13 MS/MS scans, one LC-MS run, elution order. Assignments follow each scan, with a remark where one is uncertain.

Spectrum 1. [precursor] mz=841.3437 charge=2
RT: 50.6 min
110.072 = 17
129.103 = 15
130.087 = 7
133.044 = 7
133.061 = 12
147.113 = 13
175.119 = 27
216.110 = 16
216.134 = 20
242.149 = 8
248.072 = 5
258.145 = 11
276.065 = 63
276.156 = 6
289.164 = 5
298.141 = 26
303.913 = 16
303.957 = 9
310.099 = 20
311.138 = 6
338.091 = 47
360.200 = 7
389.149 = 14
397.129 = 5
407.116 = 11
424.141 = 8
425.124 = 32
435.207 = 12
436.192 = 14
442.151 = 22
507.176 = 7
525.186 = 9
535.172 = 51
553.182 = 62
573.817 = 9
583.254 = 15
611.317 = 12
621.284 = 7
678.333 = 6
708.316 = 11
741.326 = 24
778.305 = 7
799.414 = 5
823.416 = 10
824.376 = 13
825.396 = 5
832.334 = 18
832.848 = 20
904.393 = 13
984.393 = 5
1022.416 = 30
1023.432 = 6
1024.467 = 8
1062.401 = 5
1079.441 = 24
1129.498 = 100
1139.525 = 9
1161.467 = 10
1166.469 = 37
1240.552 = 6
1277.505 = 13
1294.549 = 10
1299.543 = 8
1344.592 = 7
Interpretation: C[Pyro-carbamidomethyl]GHSQPQYGTFC[Carbamidomethyl]EK (70%)
Ions assigned: y_9 = 1129.50 | b_5 = 553.18 | b_5-H2O = 535.17 | b_3 = 338.09 | b_4 = 425.12 | y_6 = 741.33 | a_3 = 310.10 | p-H2O(2+) = 832.33 | immonium H = 110.07 | y_1-H2O = 129.10 | y_4 = 583.25 | y_3 = 436.19 | y_1 = 147.11 | y_7 = 904.39 | b_4-H2O = 407.12 | y_2-H2O = 258.15 | a_5 = 525.19 | immonium C(cam) = 133.04 | y_11 = 1344.59 | b_7 = 778.31 | y_1-NH3 = 130.09 | y_2 = 276.16 | y_10-NH3 = 1240.55 | a_4 = 397.13

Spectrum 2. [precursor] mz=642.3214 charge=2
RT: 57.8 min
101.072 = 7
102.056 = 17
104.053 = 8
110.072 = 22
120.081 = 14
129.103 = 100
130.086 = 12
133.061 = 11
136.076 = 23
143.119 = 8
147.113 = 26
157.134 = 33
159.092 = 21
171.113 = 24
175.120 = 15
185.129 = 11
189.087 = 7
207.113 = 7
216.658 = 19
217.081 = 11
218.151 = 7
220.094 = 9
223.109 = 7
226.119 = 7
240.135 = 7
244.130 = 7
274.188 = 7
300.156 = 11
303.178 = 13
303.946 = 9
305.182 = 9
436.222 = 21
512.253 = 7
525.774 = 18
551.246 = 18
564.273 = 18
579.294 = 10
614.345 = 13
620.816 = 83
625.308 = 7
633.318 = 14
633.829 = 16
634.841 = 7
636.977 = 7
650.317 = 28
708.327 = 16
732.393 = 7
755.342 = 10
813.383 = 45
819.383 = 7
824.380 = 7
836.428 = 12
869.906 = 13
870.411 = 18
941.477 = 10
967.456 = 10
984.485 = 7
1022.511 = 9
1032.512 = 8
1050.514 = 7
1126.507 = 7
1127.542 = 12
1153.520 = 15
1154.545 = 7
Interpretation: IGEK[Carbamyl]YVDMSAK (55%); alternatively [Carbamyl]-IGEKYVDMSAK (30%)
Ions assigned for the first candidate: y_1-H2O = 129.10 | y_7 = 813.38 | y_6 = 650.32 | y_1 = 147.11 | b_2 = 171.11 | immonium Y = 136.08 | y_4 = 436.22 | y_5 = 551.25 | immonium E = 102.06 | y_10-NH3 = 1153.52 | p-H2O(2+) = 633.32 | y_1-NH3 = 130.09 | b_3 = 300.16 | y_8-NH3 = 967.46 | y_3 = 305.18 | immonium M = 104.05 | a_2 = 143.12 | y_8 = 984.49 | y_2 = 218.15

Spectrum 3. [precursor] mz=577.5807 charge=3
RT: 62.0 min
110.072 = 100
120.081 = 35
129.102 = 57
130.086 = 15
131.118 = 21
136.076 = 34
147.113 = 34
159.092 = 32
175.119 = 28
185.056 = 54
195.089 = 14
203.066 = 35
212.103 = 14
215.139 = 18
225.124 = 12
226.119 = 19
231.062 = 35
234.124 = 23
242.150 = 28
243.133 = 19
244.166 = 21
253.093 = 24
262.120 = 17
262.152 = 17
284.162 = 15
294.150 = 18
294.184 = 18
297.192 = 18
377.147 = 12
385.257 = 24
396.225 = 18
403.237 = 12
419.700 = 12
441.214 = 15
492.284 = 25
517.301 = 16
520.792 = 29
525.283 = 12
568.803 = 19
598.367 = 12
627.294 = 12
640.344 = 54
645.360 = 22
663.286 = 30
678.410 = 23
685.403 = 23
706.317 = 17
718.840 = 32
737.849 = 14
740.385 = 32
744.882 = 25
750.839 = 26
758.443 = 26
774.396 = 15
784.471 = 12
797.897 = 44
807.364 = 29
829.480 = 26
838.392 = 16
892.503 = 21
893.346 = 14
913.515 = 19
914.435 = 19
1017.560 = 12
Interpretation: N[Deamidated]DGNYRGDPNWFM[Oxidation]K (80%)
Ions assigned: y_1-H2O = 129.10 | immonium F = 120.08 | a_2 = 203.07 | b_2 = 231.06 | immonium Y = 136.08 | y_1 = 147.11 | immonium W = 159.09 | y_12-CH4SO(2+) = 718.84 | y_12(2+) = 750.84 | y_2 = 294.15 | y_6 = 838.39 | y_1-NH3 = 130.09 | y_6-CH4SO = 774.40 | y_3 = 441.21 | b_8 = 893.35 | y_4 = 627.29 | y_6(2+) = 419.70

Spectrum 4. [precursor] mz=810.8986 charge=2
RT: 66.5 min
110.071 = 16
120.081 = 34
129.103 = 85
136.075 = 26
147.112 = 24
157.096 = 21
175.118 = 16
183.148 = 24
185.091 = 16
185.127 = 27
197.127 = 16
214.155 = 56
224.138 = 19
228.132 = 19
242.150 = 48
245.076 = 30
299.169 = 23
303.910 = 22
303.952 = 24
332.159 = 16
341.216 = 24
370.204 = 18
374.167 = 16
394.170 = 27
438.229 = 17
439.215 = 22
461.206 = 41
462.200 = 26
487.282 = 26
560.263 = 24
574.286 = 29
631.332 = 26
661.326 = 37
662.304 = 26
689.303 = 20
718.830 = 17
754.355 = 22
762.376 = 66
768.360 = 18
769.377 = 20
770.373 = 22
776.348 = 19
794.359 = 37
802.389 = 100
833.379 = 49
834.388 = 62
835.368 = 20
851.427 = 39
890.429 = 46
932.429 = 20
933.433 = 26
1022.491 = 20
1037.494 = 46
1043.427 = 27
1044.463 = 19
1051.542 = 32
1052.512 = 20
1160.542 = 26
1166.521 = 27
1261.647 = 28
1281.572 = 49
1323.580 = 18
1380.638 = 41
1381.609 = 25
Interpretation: IALYC[Carbamidomethyl]HQLN[Deamidated]IC[Carbamidomethyl]SK (25%); alternatively SPFEVQVGPEAGM[Oxidation]QK at M+1 (25%); alternatively IALYC[Carbamidomethyl]HQ[Deamidated]LNIC[Carbamidomethyl]SK (15%)
Ions assigned for the first candidate: p-NH3(2+) = 802.39 | y_1-H2O = 129.10 | y_3 = 394.17 | b_2 = 185.13 | y_9 = 1160.54 | immonium Y = 136.08 | y_10(2+) = 662.30 | y_1 = 147.11 | y_12(2+) = 754.36 | y_10 = 1323.58 | y_11(2+) = 718.83 | immonium H = 110.07

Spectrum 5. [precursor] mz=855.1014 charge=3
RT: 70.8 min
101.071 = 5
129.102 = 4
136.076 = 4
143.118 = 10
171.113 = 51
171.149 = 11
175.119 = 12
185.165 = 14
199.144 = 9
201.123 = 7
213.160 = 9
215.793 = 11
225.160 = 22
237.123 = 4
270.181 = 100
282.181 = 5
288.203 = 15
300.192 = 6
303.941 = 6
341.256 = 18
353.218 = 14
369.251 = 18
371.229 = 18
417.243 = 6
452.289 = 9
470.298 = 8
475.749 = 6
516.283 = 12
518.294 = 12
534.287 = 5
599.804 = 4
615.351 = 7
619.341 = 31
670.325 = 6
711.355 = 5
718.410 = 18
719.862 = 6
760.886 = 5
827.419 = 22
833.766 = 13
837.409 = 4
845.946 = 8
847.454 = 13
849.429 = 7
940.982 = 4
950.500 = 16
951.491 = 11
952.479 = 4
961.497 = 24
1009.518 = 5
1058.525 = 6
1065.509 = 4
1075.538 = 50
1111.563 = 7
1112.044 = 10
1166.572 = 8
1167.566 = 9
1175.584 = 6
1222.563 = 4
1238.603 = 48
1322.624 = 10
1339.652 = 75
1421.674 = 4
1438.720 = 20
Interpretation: IVQGDTEGRLEVVTDPTTNAGYVK at M+1 (30%)
Ions assigned: y_9 = 950.50 | a_2 = 185.17 | y_11 13C = 1167.57 | b_2 = 213.16 | y_11 = 1166.57 | y_21(2+) = 1111.56 | y_22(2+) = 1175.58 | y_9(2+) = 475.75 | immonium Q = 101.07 | y_10 = 1065.51 | b_11(2+) = 599.80 | immonium Y = 136.08 | y_1-H2O = 129.10

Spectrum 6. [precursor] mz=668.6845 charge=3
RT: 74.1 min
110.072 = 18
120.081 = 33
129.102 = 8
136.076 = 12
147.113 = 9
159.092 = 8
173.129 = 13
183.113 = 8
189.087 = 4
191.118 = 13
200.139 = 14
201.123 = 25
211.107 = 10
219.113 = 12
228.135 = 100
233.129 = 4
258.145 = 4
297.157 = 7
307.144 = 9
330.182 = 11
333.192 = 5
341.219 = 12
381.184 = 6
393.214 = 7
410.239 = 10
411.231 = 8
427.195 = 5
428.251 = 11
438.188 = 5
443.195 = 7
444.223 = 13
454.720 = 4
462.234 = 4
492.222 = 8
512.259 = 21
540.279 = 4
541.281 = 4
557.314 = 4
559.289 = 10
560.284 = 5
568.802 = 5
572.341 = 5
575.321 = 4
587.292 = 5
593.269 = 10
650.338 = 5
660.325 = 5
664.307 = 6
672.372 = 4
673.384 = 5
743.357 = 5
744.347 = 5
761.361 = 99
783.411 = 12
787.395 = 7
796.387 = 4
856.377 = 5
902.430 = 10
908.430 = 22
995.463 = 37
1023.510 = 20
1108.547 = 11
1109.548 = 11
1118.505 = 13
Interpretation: SLTHPPLHESVTWVIC[Carbamidomethyl]K (60%)
Ions assigned: b_2 = 201.12 | immonium H = 110.07 | a_2 = 173.13 | y_13(2+) = 783.41 | y_1 = 147.11 | y_2 = 307.14 | b_2-H2O = 183.11 | immonium W = 159.09 | y_1-H2O = 129.10 | b_12(2+) = 650.34 | b_10-H2O(2+) = 541.28

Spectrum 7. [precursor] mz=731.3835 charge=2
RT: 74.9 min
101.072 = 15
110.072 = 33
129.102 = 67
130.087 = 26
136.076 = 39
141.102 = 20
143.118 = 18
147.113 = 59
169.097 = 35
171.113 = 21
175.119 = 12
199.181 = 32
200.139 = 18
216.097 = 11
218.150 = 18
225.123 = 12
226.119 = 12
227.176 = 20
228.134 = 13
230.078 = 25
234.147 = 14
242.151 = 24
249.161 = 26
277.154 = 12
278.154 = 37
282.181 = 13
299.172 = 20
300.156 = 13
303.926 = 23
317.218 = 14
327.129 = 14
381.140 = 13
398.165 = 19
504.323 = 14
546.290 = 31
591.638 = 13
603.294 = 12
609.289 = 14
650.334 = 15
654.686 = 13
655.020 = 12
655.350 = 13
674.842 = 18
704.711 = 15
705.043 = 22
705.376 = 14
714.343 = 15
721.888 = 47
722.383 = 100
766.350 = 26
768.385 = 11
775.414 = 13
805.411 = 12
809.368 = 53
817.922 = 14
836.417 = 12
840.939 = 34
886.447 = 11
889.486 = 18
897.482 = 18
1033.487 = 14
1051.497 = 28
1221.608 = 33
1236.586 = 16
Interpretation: ILTT[Dehydrated]NTWSSELSK (30%); alternatively ILT[Dehydrated]TNTWSSELSK (30%); alternatively ILTTNT[Dehydrated]WSSELSK (30%)
Ions assigned for the first candidate: p-H2O(2+) = 722.38 | y_1-H2O = 129.10 | y_1 = 147.11 | a_2 = 199.18 | y_1-NH3 = 130.09 | b_2 = 227.18 | y_12(2+) = 674.84 | y_6 = 650.33 | y_11-H2O(2+) = 609.29 | y_2 = 234.15 | y_9-H2O = 1033.49 | y_7 = 836.42

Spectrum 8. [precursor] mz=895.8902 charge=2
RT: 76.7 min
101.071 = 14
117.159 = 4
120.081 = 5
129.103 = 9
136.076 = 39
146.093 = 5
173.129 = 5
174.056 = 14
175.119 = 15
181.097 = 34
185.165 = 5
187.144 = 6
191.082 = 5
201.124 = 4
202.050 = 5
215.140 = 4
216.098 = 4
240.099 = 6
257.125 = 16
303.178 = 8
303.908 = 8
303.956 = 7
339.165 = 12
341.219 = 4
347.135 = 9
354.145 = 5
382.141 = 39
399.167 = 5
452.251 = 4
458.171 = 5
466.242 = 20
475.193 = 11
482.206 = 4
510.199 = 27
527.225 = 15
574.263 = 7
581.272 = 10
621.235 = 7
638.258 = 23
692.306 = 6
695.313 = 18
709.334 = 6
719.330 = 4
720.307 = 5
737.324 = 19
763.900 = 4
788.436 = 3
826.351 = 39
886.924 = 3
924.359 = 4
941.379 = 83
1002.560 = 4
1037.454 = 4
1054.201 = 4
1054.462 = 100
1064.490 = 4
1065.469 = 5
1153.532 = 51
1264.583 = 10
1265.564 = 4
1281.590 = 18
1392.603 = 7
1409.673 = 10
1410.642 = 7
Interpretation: YW[Dioxidation]QQVIDMNDYQR (90%)
Monoisotopic mass: 1789.7730 Da | Precursor error: -4.0 ppm | Matched intensity: 70%
Ions assigned: y_8 = 1054.46 | y_7 = 941.38 | y_9 = 1153.53 | b_2 = 382.14 | immonium Y = 136.08 | y_6 = 826.35 | b_3 = 510.20 | b_4 = 638.26 | y_3 = 466.24 | b_5 = 737.32 | y_10 = 1281.59 | y_5 = 695.31 | int. QQ = 257.13 | y_1 = 175.12 | immonium Q = 101.07 | int. W[Dioxidation]QQ = 475.19 | y_4 = 581.27 | int. W[Dioxidation]Q = 347.14 | y_2 = 303.18 | b_4-NH3 = 621.24 | int. W[Dioxidation]QQV = 574.26 | a_5 = 709.33 | a_2 = 354.15 | y_7-NH3 = 924.36 | int. QVI = 341.22 | a_3 = 482.21

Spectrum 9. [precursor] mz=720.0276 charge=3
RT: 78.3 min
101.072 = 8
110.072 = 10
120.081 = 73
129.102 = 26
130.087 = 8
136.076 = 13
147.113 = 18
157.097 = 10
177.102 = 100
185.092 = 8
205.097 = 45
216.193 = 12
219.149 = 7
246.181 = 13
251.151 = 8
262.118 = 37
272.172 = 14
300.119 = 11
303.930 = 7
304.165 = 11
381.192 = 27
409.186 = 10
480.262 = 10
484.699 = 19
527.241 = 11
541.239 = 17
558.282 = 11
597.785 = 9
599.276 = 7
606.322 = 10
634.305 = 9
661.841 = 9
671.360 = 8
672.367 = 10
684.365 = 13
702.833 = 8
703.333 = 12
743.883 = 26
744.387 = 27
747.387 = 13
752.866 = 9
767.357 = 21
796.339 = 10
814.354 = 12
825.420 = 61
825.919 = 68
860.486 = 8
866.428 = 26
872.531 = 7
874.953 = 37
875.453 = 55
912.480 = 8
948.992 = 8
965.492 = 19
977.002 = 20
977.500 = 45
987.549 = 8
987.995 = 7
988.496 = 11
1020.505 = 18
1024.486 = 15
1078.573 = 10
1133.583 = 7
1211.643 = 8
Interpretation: GFGFVYFQSHDAADKAAVVK at M+1 (75%); alternatively GFGFVYFQ[Deamidated]SHDAADKAAVVK (10%)
Ions assigned for the first candidate: a_2 = 177.10 | immonium F = 120.08 | y_15(2+) 13C = 825.92 | y_15(2+) = 825.42 | y_16(2+) 13C = 875.45 | b_2 = 205.10 | y_18(2+) 13C = 977.50 | y_16(2+) = 874.95 | b_3 = 262.12 | a_4 = 381.19 | y_14(2+) 13C = 744.39 | y_16-NH3(2+) = 866.43 | y_14(2+) = 743.88 | y_1-H2O = 129.10 | y_18(2+) = 977.00 | y_1 = 147.11 | immonium Y = 136.08 | y_2 = 246.18 | int. GFV = 304.17 | y_12(2+) = 606.32 | immonium H = 110.07 | b_4 = 409.19 | y_13-NH3(2+) = 661.84 | y_10 = 987.55 | immonium Q = 101.07 | y_12 = 1211.64 | y_1-NH3 = 130.09 | y_9 = 872.53

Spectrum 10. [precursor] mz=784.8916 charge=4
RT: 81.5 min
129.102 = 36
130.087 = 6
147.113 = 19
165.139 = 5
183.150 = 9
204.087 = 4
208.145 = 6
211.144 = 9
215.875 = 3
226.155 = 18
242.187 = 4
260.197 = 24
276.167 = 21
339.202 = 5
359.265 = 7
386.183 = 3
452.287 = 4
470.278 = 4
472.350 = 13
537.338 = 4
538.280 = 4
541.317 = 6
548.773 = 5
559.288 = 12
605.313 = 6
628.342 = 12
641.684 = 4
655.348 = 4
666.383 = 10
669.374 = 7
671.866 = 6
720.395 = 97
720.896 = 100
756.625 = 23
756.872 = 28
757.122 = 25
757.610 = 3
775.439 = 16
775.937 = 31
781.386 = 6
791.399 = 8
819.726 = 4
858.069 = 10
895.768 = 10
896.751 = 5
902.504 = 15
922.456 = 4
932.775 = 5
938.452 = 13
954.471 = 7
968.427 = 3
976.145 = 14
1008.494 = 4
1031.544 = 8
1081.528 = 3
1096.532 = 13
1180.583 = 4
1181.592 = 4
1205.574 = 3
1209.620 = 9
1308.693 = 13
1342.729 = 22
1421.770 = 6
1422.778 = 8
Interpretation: KPKEFTMNNYFSVGPDALMALNFHAHR at M+1 (55%)
Ions assigned: b_2 = 226.16 | y_9 = 1096.53 | y_10 = 1209.62 | y_10(2+) = 605.31 | b_2-H2O = 208.15 | y_6 = 781.39 | y_9(2+) = 548.77

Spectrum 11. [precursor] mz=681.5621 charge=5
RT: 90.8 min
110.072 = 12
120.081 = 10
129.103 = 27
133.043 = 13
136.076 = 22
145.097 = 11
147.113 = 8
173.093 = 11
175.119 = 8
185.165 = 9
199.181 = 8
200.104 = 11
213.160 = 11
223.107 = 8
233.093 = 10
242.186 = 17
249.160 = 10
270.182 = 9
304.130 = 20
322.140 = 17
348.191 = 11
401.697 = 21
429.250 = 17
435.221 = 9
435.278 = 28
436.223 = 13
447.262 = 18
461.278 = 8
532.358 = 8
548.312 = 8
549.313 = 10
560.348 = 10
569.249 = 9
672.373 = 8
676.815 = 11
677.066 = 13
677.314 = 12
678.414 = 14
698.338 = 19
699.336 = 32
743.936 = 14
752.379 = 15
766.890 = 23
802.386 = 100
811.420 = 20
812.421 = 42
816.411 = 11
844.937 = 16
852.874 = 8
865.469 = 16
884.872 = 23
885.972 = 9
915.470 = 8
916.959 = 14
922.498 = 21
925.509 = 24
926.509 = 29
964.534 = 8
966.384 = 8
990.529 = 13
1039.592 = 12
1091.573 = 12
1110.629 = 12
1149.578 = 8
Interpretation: EKKVDLSKPLVATC[Carbamidomethyl]GSGVTAC[Carbamidomethyl]HVVLGAFLC[Carbamidomethyl]GK at M+2 (90%)
Monoisotopic mass: 3400.7669 Da | Matched intensity: 22%
Ions assigned: b_18-H2O(2+) = 926.51 | y_1-H2O = 129.10 | y_14(2+) = 766.89 | y_16(2+) = 844.94 | y_8 = 865.47 | y_7 = 752.38 | y_18(2+) = 916.96 | immonium C(cam) = 133.04 | immonium H = 110.07 | y_31(3+) = 1091.57 | y_15(2+) = 816.41 | immonium F = 120.08 | b_17(2+) = 885.97 | y_9 = 964.53 | y_1 = 147.11

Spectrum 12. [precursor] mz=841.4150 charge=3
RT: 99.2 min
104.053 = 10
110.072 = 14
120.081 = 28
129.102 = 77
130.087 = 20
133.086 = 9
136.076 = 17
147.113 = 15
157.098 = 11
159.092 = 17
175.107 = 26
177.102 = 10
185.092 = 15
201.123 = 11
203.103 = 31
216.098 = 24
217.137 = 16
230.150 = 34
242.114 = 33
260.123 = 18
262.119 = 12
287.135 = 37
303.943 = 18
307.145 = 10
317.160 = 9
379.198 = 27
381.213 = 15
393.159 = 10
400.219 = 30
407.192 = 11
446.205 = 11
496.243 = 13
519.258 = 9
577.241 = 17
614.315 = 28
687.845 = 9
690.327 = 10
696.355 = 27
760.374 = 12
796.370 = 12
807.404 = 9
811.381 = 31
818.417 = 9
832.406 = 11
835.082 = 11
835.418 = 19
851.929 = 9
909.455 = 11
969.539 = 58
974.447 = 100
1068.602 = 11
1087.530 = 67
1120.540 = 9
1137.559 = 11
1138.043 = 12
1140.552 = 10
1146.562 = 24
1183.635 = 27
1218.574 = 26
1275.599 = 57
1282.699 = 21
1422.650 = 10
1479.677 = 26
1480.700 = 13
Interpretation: TKTEDMISQLHTN[Deamidated]LLGSMLTC[Carbamidomethyl]K (65%); alternatively TKTEDMISQLHTNLLGSMLTC[Carbamidomethyl]K at M+1 (5%)
Ions assigned for the first candidate: y_1-H2O = 129.10 | b_2 = 230.15 | y_1-NH3 = 130.09 | p-H2O(3+) = 835.42 | y_1 = 147.11 | immonium H = 110.07 | y_20-H2O(2+) = 1138.04 | y_7 = 796.37 | y_8 = 909.46 | y_10 = 1137.56 | b_3-H2O(2+) = 157.10 | y_2 = 307.15 | immonium M = 104.05 | y_10-NH3 = 1120.54 | b_14(2+) = 807.40

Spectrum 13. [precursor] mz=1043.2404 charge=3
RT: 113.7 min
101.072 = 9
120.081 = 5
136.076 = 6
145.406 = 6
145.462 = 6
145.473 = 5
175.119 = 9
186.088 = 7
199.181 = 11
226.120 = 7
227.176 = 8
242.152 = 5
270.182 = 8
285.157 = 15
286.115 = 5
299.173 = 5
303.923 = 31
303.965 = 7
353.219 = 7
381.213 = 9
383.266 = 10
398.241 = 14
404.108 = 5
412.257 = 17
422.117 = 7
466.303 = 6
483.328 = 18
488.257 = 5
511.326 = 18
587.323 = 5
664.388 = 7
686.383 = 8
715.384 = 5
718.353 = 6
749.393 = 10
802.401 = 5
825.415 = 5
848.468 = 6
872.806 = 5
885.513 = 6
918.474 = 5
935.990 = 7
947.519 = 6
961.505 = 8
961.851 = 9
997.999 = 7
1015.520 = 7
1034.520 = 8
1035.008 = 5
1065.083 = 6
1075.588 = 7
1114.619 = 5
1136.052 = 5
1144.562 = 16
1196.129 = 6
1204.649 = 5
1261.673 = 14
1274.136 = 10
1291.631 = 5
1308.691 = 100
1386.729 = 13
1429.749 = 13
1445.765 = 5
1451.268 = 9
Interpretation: LLQGVPQYVVVITSGKSEDEVGEVAQILR at M+1 (90%)
Monoisotopic mass: 3125.6972 Da | Matched intensity: 44%
Ions assigned: y_24(2+) = 1308.69 | a_5 = 483.33 | b_5 = 511.33 | b_4 = 412.26 | int. QGV = 285.16 | int. LQGV = 398.24 | y_26(2+) = 1386.73 | a_2 = 199.18 | immonium Q = 101.07 | y_1 = 175.12 | b_2 = 227.18 | y_22(2+) = 1196.13 | y_20(2+) = 1065.08 | y_8 = 885.51 | immonium Y = 136.08 | y_21(2+) = 1114.62 | int. PQYVV = 587.32 | int. LQG = 299.17

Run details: Organism(s): Mus musculus. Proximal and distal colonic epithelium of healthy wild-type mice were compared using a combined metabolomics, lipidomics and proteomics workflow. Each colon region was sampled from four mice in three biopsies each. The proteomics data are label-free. Sample conditions: genotype: wild type; health: healthy. Proteins were digested with trypsin. Fragmentation: HCD; instrument: Q Exactive HF-X.